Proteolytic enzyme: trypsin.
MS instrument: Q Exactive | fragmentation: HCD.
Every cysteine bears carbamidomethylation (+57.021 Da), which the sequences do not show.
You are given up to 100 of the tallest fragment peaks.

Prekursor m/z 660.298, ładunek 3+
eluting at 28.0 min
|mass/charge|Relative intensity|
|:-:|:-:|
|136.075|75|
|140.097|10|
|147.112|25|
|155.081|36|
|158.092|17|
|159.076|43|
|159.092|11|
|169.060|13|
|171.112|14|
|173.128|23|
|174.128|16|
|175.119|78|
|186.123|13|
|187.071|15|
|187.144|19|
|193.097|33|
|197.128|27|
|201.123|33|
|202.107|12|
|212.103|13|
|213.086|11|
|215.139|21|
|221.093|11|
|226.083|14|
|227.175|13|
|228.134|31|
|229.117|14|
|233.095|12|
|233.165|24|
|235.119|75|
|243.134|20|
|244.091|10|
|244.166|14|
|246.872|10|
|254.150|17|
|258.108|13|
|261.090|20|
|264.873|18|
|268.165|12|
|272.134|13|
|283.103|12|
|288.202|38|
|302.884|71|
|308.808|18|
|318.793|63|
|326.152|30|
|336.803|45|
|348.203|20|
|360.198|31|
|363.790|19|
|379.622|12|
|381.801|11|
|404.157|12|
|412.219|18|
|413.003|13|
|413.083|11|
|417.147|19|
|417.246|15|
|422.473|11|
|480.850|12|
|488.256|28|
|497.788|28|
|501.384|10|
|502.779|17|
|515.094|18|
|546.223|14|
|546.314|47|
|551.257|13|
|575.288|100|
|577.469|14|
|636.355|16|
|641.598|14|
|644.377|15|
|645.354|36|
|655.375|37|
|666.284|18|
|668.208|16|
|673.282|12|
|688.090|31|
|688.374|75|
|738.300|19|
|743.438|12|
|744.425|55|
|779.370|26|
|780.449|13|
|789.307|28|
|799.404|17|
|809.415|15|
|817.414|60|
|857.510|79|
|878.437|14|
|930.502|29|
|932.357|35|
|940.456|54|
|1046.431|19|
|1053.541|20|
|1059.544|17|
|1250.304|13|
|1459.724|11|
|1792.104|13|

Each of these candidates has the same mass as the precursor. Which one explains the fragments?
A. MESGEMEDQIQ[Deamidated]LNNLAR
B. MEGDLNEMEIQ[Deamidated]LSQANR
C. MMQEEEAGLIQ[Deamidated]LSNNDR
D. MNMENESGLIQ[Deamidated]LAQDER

Candidate B: MEGDLNEMEIQ[Deamidated]LSQANR. Compare the matched b and y ions: 2 for A, 11 for B, 2 for C and 1 for D.

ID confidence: firm
Interpreted peaks: {"y1-NH3": 158.09, "y1": 175.12, "a2": 233.10, "b2": 261.09, "y2-NH3": 272.13, "y3": 360.20, "y4": 488.26, "b5": 546.22, "y5": 575.29, "y6": 688.37, "b7": 789.31, "y7-H2O": 799.40, "y7": 817.41, "y8": 930.50, "y9": 1059.54}